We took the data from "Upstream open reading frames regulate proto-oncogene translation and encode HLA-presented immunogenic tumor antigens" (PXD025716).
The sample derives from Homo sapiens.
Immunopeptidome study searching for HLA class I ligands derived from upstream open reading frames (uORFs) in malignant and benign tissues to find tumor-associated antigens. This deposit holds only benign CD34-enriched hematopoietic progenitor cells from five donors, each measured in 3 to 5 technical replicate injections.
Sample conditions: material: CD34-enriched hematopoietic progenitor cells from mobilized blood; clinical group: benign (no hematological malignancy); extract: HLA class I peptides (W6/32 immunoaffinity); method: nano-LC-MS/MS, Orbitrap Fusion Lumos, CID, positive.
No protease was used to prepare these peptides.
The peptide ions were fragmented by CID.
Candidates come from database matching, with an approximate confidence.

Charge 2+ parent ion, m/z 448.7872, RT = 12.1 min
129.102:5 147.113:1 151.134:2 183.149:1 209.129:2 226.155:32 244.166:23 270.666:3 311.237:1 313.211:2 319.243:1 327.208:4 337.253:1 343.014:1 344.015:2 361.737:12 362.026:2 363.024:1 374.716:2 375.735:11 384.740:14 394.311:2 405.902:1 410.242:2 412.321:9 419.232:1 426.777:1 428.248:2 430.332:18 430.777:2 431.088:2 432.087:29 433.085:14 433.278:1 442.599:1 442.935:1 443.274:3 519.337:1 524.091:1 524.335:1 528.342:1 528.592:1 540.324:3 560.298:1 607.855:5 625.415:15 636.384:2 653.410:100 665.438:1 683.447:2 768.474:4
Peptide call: GRTKPIPK
Confidence in the match: 0.99
PTMs: none | Molecular formula: C40H73N13O10 | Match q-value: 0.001 | From protein: Signal recognition particle 14 kDa protein (SRP14, P37108) | Location: 35-42 | Measured neutral mass: 895.560 Da
Assignments: y1-H2O+ = 129.102, y1+ = 147.113, y2-H2O+ = 226.155, y2+ = 244.166, b5++ = 270.666, b6++ = 327.208, b7++ = 375.735, b4+ = 443.274, b5+ = 540.324, a6+ = 625.415, b6-NH3+ = 636.384, b6+ = 653.410, y6-H2O+ = 665.438, y6+ = 683.447